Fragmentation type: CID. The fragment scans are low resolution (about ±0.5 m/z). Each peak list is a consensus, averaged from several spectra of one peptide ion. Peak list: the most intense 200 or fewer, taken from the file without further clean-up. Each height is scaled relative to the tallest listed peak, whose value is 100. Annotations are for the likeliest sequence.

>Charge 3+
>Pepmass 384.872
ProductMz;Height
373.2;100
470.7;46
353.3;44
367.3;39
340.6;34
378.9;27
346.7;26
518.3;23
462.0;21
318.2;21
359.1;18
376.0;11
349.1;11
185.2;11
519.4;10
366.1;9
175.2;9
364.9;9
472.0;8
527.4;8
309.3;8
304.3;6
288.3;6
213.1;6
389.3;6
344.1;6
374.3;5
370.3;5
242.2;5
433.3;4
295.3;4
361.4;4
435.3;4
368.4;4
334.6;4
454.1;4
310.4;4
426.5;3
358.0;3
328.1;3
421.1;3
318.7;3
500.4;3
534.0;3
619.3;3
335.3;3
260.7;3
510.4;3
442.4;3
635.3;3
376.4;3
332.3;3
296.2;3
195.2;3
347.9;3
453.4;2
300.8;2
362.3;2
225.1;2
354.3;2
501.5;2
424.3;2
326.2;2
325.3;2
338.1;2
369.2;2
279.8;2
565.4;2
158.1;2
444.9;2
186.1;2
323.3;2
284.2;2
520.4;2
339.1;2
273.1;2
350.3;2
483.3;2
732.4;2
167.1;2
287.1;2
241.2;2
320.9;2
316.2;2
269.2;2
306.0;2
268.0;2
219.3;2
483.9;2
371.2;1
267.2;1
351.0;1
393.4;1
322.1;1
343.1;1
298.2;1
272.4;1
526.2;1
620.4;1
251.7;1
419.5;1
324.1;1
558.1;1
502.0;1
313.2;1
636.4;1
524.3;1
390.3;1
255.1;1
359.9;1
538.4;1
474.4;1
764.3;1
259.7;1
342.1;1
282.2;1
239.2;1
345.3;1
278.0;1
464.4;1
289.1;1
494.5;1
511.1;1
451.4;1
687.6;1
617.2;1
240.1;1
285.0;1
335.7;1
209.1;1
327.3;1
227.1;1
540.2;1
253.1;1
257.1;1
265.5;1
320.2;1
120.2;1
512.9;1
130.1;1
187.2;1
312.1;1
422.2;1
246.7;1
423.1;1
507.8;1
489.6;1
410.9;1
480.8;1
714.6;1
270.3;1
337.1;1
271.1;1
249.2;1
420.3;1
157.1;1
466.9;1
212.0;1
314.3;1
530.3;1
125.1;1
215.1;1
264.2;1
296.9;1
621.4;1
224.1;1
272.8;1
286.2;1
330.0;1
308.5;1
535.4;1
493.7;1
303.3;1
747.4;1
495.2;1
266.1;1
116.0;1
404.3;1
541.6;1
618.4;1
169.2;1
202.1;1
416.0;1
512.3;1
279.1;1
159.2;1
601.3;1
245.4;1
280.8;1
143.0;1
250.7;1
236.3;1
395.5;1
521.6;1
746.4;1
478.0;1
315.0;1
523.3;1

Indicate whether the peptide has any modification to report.
No, there is none to report.

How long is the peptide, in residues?
10 residues.

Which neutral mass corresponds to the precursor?
The neutral mass is 1151.594 Da, from (m/z − 1.00728) × 3.

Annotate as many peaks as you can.
y1+ +R = 175.2 | y2+ +L = 288.3 | y3+ +T = 389.3 | y4+ +E = 518.3 | y5+ +T = 619.3 | y7++ +HL = 435.3 | y8++ +A = 470.7 | y9+++ +P = 346.7 | b2+ +DP = 213.1 | b6+ = 635.3 | b6++ = 318.2 | b8++ +ET = 433.3 | y8-H2O++ = 462.0 | b6-H2O++ = 309.3 | a2+ = 185.2 | precursor-H2O+++ = 378.9 | y3+ iso1 = 390.3 | y5+ iso1 = 620.4 | b6+ iso1 = 636.4

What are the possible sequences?
DPAHLTETLR, high, 99%

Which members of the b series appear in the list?
b2, b6 and b8.

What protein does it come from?
DNA-directed RNA polymerase II subunit RPB2 (rpb2, Q02061), residues 578 to 587.

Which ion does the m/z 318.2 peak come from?
Peak at m/z 318.2, assigned b6++: the first 6 residues (DPAHLT), charge 2+.

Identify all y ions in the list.
y1, y2, y3, y4, y5, y7, y8 and y9.